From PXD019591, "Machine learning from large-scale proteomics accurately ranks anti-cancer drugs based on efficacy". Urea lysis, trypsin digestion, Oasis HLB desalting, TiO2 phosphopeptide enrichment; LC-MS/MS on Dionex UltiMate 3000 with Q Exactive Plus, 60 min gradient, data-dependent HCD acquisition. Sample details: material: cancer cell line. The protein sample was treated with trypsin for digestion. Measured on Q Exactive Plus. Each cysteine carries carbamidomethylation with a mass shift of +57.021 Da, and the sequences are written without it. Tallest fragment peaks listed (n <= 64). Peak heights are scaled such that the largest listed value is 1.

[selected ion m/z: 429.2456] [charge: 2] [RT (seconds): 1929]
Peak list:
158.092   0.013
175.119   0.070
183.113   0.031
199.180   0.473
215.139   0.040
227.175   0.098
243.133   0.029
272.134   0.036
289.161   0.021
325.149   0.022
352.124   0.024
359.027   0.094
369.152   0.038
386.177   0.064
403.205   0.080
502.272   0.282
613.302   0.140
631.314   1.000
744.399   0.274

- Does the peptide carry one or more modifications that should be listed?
  Nope.

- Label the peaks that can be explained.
  y1-NH3: 158.092
y1: 175.119
a2: 199.180
int LE-CO: 215.139
b2: 227.175
int LE: 243.133
y2-NH3: 272.134
y2: 289.161
y3-NH3: 386.177
y3: 403.205
y4: 502.272
y5-H2O: 613.302
y5: 631.314
y6: 744.399

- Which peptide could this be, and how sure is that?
  LLEVNNR
Conf.: 0.99